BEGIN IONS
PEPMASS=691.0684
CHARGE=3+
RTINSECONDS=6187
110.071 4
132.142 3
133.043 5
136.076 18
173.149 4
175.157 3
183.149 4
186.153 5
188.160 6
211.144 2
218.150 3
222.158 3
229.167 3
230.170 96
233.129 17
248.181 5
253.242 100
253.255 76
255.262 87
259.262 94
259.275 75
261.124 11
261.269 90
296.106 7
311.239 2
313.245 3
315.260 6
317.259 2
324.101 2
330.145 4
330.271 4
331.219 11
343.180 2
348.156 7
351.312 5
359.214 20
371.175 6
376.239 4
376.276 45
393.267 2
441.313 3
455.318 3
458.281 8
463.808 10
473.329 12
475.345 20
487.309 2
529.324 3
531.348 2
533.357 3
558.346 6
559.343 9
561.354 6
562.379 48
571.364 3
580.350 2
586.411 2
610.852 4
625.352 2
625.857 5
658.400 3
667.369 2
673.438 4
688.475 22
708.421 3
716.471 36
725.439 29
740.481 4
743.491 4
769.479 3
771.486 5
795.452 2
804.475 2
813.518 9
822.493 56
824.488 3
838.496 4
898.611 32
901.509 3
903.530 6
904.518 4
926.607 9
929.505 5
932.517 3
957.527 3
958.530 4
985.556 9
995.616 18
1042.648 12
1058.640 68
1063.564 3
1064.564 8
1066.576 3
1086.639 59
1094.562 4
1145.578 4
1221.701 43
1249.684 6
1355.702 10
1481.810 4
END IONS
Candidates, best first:
- (+229.16)-EK(+229.16)PLC(+57.02)YPYSVK(+229.16) (confidence 0.99)
PTMs: a TMT 6/10/11-plex tag on the N-terminus, a TMT 6/10/11-plex tag on K2, carbamidomethylation on C5 and a TMT 6/10/11-plex tag on K11; Molecular formula: C88[13C]12H158N17[15N]3O24S; Bonds covered: 10 of 10; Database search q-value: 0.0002; Protein: Translocation protein SEC63 (MGAL_10B074798, A0A8B6FRU4); Position in protein: 292-302; Taxon: Mytilus galloprovincialis; Precursor neutral mass: 2070.183 Da
Peaks accounted for:
y1: 376.276
y2: 475.345
y3: 562.379
y4: 725.439
y5: 822.493
y6: 985.556
y7: 1145.578
b1: 359.214
b2: 716.471
b3: 813.518
b4: 926.607
b4(2+): 463.808
b5: 1086.639
b6(2+): 625.352
y5-18: 804.475
a1: 331.219
a2: 688.475
a4: 898.611
a5: 1058.640
int(PYS-18): 330.145
int(PYS): 348.156
int(PLC(+57.02)): 371.175
imm C(cam): 133.043
imm Y: 136.076
tag ion: 230.170

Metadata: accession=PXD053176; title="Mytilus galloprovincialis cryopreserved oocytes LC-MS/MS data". The origin of the sample is Mytilus galloprovincialis. Sample conditions: material: oocytes; multiplexed conditions: seawater control, DMSO 1.5 M, ethylene glycol 1.5 M, each cryoprotectant with flash freezing or monitored slow freezing; fraction: 6. The enzyme used for digestion was trypsin. Source instrument: LTQ Orbitrap Elite.